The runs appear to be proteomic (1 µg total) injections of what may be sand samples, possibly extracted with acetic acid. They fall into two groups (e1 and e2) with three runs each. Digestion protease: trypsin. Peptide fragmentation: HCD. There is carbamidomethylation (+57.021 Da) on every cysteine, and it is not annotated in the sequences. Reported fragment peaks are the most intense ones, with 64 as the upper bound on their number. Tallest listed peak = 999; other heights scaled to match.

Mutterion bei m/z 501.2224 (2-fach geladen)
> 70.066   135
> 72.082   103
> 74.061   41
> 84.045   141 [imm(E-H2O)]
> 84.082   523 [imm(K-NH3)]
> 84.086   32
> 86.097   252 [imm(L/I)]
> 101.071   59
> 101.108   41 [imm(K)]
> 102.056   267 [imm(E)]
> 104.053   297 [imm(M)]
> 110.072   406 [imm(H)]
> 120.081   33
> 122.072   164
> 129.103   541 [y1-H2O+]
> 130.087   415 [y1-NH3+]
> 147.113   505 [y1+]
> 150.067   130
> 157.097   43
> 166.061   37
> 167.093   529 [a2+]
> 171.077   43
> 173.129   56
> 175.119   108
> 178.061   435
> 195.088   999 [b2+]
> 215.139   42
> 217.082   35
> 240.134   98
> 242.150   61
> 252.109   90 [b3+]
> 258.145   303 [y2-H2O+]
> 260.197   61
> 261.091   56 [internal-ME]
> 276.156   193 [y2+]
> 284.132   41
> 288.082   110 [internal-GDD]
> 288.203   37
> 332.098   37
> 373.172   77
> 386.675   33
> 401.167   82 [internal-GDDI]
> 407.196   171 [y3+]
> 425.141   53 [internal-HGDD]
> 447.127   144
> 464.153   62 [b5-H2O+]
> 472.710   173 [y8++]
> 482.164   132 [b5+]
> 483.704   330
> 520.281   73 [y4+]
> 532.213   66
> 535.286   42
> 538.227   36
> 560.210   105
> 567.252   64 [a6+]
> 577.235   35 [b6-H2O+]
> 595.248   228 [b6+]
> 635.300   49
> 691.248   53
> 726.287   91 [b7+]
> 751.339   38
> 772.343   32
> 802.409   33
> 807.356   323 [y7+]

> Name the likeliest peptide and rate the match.
1) GHGDDIMEK: confident

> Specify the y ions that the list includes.
y1, y2, y3, y4, y7 and y8.

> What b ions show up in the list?
b2, b3, b5, b6 and b7.

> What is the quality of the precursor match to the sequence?
The calculated value is m/z 501.2215, and the resulting error is +1.8 ppm.

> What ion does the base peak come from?
m/z 195.088: b2+, the first 2 residues (GH), charge 1+.